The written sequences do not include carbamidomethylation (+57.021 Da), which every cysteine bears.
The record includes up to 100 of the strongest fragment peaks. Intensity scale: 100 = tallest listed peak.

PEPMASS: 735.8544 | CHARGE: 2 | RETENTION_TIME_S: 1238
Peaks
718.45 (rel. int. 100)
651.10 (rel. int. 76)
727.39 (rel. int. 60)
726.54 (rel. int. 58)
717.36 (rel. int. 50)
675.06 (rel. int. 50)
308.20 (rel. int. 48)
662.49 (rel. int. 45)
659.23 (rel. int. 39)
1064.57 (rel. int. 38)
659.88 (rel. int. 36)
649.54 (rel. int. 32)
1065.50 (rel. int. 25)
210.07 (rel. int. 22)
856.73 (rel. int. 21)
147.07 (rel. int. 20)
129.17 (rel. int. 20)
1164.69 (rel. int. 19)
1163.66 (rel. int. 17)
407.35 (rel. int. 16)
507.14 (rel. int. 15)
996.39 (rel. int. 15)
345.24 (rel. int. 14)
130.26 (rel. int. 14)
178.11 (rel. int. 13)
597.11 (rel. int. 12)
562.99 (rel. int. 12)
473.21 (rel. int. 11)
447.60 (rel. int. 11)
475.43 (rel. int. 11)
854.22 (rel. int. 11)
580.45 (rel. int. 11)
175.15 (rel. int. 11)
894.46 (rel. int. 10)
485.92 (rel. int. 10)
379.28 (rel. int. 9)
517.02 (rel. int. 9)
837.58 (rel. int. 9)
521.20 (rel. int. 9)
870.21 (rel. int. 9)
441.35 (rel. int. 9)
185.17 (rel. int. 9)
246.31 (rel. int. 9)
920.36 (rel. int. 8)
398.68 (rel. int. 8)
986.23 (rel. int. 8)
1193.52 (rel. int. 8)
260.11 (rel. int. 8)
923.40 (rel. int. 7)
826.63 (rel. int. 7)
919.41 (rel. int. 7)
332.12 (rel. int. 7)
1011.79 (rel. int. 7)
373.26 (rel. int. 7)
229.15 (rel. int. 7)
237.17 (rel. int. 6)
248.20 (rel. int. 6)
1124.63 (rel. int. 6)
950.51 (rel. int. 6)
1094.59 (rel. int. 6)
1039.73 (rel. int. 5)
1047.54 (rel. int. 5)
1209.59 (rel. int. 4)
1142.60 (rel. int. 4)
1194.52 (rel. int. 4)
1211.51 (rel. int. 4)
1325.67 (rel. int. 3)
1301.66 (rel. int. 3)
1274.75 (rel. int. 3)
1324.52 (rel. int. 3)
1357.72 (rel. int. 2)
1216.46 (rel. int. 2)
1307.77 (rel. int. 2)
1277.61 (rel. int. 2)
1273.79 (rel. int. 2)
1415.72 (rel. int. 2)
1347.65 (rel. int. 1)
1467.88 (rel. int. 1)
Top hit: LGHVNCDAEQSIK (99%)
Calculated mass: 1469.6933 Da
Bonds covered: 10 of 12
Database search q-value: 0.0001
Observed mass: 1469.694 Da
Order not shown by the fragments: C6-D7, A8-E9
Annotated peaks: 129.17 = y1-18, 147.07 = y1, 260.11 = y2, 308.20 = b3, 379.28 = a4, 398.68 = b7^2, 407.35 = b4, 475.43 = y4, 521.20 = b5, 562.99 = b10^2, 651.10 = y11^2, 675.06 = y6, 726.54 = precursor-18^2, 950.51 = y8, 996.39 = b9, 1047.54 = y9-17, 1064.57 = y9, 1065.50 = y9 M+1, 1124.63 = b10, 1163.66 = y10, 1193.52 = b11-18, 1211.51 = b11, 1307.77 = b12-17, 1324.52 = b12, 1357.72 = y12

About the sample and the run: Sample species: Arabidopsis thaliana. Conditions of this sample: material: seedlings; time: 10 days old. Digestion enzyme: trypsin. Spectra were acquired on Orbitrap Fusion. The fragment scans are low resolution (about ±0.5 m/z).